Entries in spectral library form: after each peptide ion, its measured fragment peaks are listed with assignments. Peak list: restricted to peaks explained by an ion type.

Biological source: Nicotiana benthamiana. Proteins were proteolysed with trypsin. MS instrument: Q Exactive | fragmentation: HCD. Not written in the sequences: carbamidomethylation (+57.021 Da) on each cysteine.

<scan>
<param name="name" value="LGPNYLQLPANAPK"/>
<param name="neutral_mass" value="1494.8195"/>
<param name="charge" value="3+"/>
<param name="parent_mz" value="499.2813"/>
<mz>597.335 299.171 244.165 545.271 354.177 283.140 171.113 528.246 658.357 786.412 641.330 710.420 517.281 769.391 375.166 315.203 429.247 269.124 226.155 382.209 838.476</mz>
<y>100.0 31.6 30.0 26.2 22.4 20.0 15.4 14.3 12.2 11.7 10.4 10.2 8.8 8.6 6.7 6.4 6.2 6.2 5.7 4.4 4.4</y>
<assignment>"y6" "y6++" "y2" "b5" "int. PANA" "int. PAN" "b2" "b5-NH3" "b6" "b7" "b6-NH3" "y7" "a5" "b7-NH3" "int. PNY" "y3" "y4" "int. GPN" "y2-H2O" "b4" "y8"</assignment>
</scan>
Estimated confidence: 0.99

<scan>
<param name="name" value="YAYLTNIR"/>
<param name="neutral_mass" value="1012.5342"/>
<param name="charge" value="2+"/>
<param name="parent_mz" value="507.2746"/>
<mz>779.439 207.112 503.292 616.377 850.475 235.107 175.118 158.092 215.138 200.139 398.171 288.201 197.128 228.134 762.419 486.267 271.176 402.246</mz>
<y>100.0 67.5 59.0 53.0 39.7 34.2 33.3 7.6 6.0 5.7 5.2 5.0 4.6 4.3 4.3 4.2 4.2 4.0</y>
<assignment>"y6" "a2" "y4" "y5" "y7" "b2" "y1" "y1-NH3" "int. LT" "int. NI-CO" "b3" "y2" "int. LT-H2O" "int. NI" "y6-NH3" "y4-NH3" "y2-NH3" "y3"</assignment>
</scan>
Estimated confidence: 0.99

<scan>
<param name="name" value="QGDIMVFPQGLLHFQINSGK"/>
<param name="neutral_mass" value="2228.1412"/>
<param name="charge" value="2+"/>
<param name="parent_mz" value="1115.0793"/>
<mz>1438.777 1585.849 528.212 793.424 397.171 1106.568 301.114 930.476 644.305 719.891 1684.914 545.237 627.282 405.209 1213.670 414.197 1421.755 646.361 1815.964 386.203 1568.831 1106.078 1043.567 791.378 518.298 626.299 417.178 616.310 291.166 286.138 527.228 1420.754 773.369 774.356 283.104 1324.702 284.088 204.135 396.187 1567.828 226.117 245.132 231.117</mz>
<y>100.0 46.3 25.6 25.0 24.6 21.9 20.5 18.1 14.4 13.4 13.1 12.9 12.3 11.6 10.5 10.3 10.0 9.2 8.4 8.4 8.2 8.0 7.5 7.3 7.3 7.2 6.7 6.2 5.9 5.7 5.7 5.4 5.2 4.7 4.7 4.2 3.8 3.5 3.4 3.3 3.1 3.1 3.0</y>
<assignment>"y13" "y14" "b5-NH3" "y7" "b4-NH3" "precursor-NH3++" "b3" "y8" "b6" "y13++" "y15" "b5" "b6-NH3" "y4" "y11" "b4" "y13-NH3" "y6" "y16" "a4" "y14-NH3" "precursor-H2O++" "y9" "b7" "y5" "b6-H2O" "int. GDIM" "a6" "y3" "int. GDI" "b5-H2O" "y13-H2O" "b7-H2O" "b7-NH3" "b3-H2O" "y12-NH3" "b3-NH3" "y2" "b4-H2O" "y14-H2O" "int. PQ" "int. IM" "int. MV"</assignment>
</scan>
Estimated confidence: 0.99

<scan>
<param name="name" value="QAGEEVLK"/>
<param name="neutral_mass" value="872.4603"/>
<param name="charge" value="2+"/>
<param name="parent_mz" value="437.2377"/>
<mz>428.232 674.372 596.268 260.197 497.197 187.071 488.308 183.076 498.187 316.114 709.354 359.264 745.408 656.367 172.108 298.103 159.077 369.142 617.351 470.300 182.092 415.183 229.118 368.157 242.186 328.685 599.339 200.103</mz>
<y>100.0 72.6 57.5 50.0 42.8 41.0 38.3 34.6 22.2 21.4 19.6 16.9 16.7 16.0 15.8 13.4 12.6 11.0 10.5 9.8 9.8 8.8 7.9 7.7 7.5 7.2 7.1 6.2</y>
<assignment>"precursor-H2O++" "y6" "b6-H2O" "y2" "b5-H2O" "int. GE" "y4" "b2-NH3" "b5-NH3" "int. GEE" "b7-H2O" "y3" "y7" "y6-H2O" "a2" "int. GEE-H2O" "int. GE-CO" "b4-NH3" "y5" "y4-H2O" "b2-H2O" "int. GEEV" "int. EV" "b4-H2O" "y2-H2O" "y6-H2O++" "y5-H2O" "b2"</assignment>
</scan>
Estimated confidence: 0.99

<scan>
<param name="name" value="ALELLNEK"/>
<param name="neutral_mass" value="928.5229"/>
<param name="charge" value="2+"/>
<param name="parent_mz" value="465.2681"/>
<mz>157.133 745.407 185.128 616.365 503.281 390.197 243.133 727.398 215.139 276.154 373.171 314.170 228.134 258.144 244.092 486.255 356.215 341.218 470.262 858.496 216.098 357.177 227.175</mz>
<y>100.0 61.9 40.0 33.1 27.3 27.1 15.7 13.3 13.2 9.6 9.3 8.7 7.6 6.3 5.4 3.6 3.5 3.1 3.1 2.9 2.8 2.7 2.5</y>
<assignment>"a2" "y6" "b2" "y5" "y4" "y3" "int. LE" "y6-H2O" "int. LE-CO" "y2" "y3-NH3" "b3" "int. LN" "y2-H2O" "int. NE" "y4-NH3" "int. LEL" "int. LLN" "int. ELLN" "y7" "int. NE-CO" "int. LNE" "int. LL"</assignment>
</scan>
Estimated confidence: 0.99